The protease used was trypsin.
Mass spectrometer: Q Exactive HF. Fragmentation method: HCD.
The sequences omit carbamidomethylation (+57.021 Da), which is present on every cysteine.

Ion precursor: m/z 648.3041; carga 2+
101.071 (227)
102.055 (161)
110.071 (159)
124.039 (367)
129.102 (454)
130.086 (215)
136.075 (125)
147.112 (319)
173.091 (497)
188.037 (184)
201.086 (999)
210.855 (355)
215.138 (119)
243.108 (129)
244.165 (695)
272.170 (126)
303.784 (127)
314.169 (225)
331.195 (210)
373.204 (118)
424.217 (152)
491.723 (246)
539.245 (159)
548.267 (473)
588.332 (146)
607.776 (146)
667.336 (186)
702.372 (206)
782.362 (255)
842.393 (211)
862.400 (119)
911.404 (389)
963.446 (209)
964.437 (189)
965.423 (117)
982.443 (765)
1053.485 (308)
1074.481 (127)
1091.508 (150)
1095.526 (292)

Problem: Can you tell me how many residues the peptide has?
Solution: It has 11 residues.

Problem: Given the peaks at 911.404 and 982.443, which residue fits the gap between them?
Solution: The gap equals 71.039 and corresponds to alanine (A), which has a residue mass of 71.037.

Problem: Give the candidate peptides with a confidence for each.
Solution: AEIAEDKDNYK, secure

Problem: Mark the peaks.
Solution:
| m/z | ion |
|---|---|
| 102.06 | Imm-E |
| 129.10 | y1-H2O |
| 130.09 | y1-NH3 |
| 136.08 | Imm-Y |
| 147.11 | y1 |
| 173.09 | a2 |
| 201.09 | b2 |
| 314.17 | b3 |
| 424.22 | y3 |
| 491.72 | y8++ |
| 539.25 | y4 |
| 548.27 | y9++ |
| 667.34 | y5 |
| 782.36 | y6 |
| 911.40 | y7 |
| 964.44 | y8-H2O |
| 965.42 | y8-NH3 |
| 982.44 | y8 |
| 1095.53 | y9 |

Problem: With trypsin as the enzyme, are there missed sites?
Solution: 1 missed: after K7.